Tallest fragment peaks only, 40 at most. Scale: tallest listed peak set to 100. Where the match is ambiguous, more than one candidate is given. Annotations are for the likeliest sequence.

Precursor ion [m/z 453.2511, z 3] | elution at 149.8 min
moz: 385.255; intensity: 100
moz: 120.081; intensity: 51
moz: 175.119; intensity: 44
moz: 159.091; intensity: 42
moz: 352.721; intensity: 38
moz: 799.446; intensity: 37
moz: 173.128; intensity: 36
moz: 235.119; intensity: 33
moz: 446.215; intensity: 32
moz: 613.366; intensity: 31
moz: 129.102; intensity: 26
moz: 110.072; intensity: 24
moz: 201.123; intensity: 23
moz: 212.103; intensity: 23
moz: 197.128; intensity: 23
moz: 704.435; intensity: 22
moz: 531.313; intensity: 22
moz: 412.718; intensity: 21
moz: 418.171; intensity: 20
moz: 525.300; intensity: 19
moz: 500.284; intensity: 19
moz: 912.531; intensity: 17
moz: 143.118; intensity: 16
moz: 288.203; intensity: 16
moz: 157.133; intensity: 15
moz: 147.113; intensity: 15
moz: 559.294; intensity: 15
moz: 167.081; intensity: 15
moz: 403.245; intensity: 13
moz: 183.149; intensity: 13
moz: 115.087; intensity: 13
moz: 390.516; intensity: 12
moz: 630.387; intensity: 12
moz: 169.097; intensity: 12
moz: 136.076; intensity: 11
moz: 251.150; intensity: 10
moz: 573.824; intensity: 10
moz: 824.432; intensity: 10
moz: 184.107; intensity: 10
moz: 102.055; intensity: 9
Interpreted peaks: y1 +R (175.119) | y2 +I (288.203) | y3 +P (385.255) | y4 +D (500.284) | y5 +L (613.366) | y6 +W (799.446) | y7 +I (912.531) | y8 2+ +H (525.300) | y9 2+ +P (573.824) | b2 +PN (212.103) | b4 +PH (446.215) | b5 +I (559.294) | a2 (184.107) | int PH (235.119) | int HI (251.150) | imm(H) (110.072) | imm(W) (159.091)
Candidate: PNPHIWLDPIR
Chance of being right: 0.99
Modifications: none
Calculated mass: 1356.7303 Da
Measured neutral mass: 1356.731 Da
Peptide ends: one end was not made by the enzyme

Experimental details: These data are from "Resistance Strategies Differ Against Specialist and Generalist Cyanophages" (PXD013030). The sample: organism: Synechococcus; treatment: uninfected. Proteolytic enzyme: trypsin. These are HCD spectra acquired on Q Exactive.